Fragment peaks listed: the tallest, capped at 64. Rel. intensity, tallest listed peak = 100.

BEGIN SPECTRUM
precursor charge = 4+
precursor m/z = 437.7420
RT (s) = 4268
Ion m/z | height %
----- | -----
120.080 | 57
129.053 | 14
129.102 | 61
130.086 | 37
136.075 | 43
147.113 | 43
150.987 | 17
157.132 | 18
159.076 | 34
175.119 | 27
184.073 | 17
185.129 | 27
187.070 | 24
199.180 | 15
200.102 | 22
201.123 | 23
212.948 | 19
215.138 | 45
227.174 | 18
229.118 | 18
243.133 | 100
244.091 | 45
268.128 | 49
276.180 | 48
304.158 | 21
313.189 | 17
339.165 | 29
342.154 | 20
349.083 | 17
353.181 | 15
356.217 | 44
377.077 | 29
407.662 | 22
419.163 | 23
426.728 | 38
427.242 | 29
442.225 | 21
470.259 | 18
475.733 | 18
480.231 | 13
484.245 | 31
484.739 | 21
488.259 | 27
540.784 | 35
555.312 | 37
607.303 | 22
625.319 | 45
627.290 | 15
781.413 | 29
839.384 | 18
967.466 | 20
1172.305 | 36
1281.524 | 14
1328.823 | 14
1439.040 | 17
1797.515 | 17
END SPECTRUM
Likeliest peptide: IELAQLLDAGVHFGHK, probability 0.99
Molecular formula: C80H126N22O22
Calculated mass: 1746.9417 Da
Error: -1.6 ppm
Matched intensity: 49%
Bonds covered: 10 of 15
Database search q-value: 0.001
Stretches of unproven order: I1-E2, A4-Q5, G10-V11, F13-H15
Fragment annotation:
* 147.113 = y1
* 488.259 = y4
* 625.319 = y5
* 781.413 = y7
* 426.728 = y8^2
* 967.466 = y9
* 484.245 = y9^2
* 540.784 = y10^2
* 243.133 = b2
* 356.217 = b3
* 555.312 = b5
* 129.102 = y1-H2O
* 130.086 = y1-NH3
* 475.733 = y9-NH3^2
* 215.138 = a2
* 244.091 = internal DAG
* 313.189 = internal LAQ
* 342.154 = internal HFG
* 442.225 = internal ELAQ
* 470.259 = internal QLLD
* 120.080 = immonium F

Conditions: Experimental condition: organism: Undaria pinnatifida; medium: Provasoli enriched seawater; extract: acid-extracted histones, in-gel trypsin digest; method: Orbitrap Astral, data-dependent acquisition. Proteolysis was carried out with trypsin. These are HCD spectra.